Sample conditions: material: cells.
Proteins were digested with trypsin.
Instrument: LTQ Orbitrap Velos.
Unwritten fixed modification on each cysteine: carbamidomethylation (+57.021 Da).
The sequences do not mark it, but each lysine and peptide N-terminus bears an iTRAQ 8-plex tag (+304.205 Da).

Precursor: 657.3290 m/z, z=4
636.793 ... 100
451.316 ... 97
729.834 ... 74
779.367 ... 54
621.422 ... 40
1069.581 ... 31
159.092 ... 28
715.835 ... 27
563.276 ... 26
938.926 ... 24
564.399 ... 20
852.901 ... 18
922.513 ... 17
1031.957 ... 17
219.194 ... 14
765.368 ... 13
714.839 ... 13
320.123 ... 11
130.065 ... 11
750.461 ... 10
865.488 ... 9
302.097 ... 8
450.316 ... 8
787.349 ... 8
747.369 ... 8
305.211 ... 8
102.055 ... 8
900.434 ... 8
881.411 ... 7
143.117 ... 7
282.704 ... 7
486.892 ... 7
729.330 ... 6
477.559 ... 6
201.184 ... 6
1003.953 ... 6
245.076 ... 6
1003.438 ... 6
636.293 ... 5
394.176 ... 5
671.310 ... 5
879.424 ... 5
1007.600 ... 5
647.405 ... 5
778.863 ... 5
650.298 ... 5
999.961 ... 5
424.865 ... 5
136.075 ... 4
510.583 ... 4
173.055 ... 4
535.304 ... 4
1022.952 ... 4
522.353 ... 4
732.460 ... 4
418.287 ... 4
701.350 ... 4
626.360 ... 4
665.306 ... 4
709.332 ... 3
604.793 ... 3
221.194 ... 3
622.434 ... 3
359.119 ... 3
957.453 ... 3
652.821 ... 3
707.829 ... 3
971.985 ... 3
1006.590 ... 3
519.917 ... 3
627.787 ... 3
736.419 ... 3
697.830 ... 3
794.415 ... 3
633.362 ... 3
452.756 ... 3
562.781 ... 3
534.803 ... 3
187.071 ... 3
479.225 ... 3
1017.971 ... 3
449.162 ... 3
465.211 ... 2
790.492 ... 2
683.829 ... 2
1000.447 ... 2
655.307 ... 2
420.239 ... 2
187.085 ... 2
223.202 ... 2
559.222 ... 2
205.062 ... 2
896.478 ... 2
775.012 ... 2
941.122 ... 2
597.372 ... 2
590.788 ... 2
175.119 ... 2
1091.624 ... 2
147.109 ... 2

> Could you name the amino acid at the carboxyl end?
Lysine, K.

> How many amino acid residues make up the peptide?
A total of 18 residues.

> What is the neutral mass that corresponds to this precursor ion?
Subtract 1.00728 from the m/z and multiply the result by 4: 2625.287 Da.

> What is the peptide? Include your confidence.
  DDDHIGPAM[+15.9949]WVFGDEGLK | 99%

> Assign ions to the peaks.
mz,ion
102.055,imm(E)
159.092,imm(W)
173.055,int(GD)
187.071,int(EG)
245.076,int(DE)
282.704,y2++
302.097,int(GDE)
305.211,cleaved tag
320.123,int(FGD)
359.119,int(GDEG)
394.176,b4++
420.239,b1
449.162,int(FGDE)
451.316,y1
452.756,y6-H2O++
563.276,b8++
564.399,y2
621.422,y3
627.787,b9-H2O++
636.793,b9++
650.298,b3
652.821,prec-H2O++++
729.834,b10++
732.460,y4-H2O
750.461,y4
779.367,b11++
787.349,b4
852.901,b12++
865.488,y5
881.411,b13++
900.434,b5
922.513,y6
938.926,b14++
957.453,b6
1003.438,b15++
1022.952,b16-H2O++
1031.957,b16++
1069.581,y7

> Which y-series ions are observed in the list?
y1, y2, y3, y4, y5, y6 and y7.